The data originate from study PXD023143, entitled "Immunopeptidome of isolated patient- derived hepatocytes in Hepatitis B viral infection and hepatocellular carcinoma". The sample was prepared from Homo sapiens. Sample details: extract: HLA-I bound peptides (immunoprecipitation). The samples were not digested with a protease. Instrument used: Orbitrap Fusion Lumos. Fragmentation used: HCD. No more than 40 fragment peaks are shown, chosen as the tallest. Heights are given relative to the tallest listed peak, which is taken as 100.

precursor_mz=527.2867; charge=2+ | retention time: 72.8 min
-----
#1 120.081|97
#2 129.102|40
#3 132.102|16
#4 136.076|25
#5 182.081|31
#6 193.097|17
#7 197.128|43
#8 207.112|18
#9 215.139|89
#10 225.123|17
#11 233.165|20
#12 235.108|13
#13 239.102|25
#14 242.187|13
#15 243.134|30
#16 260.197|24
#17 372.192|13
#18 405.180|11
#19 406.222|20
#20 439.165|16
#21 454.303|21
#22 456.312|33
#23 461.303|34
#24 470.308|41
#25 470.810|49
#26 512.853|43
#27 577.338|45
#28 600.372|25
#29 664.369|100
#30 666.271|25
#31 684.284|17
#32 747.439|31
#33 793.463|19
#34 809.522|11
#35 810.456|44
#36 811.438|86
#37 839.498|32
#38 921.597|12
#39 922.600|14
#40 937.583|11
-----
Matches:
1) ELFSGM[Oxidation]LKI - secure, 99%
Modifications: oxidation on M6
Precursor error: +1.2 ppm
Cleavages seen: 5 of 8
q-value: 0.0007
Species: Homo sapiens
Neutral mass: 1052.559 Da
Order not fixed by the main ion series: E1-L2, G5-L7
Fragment matches: 132.10 y(1); 260.20 y(2); 577.34 y(5); 664.37 y(6); 811.44 y(7); 406.22 y(7)^2; 243.13 b(2); 242.19 y(2)-H2O; 600.37 y(6)-CH4SO; 747.44 y(7)-CH4SO; 225.12 b(2)-H2O; 372.19 b(3)-H2O; 215.14 a(2); 207.11 internal FS-CO; 235.11 internal FS; 405.18 internal SGM[Oxidation]L; 439.17 internal FSGM[Oxidation]; 120.08 imm F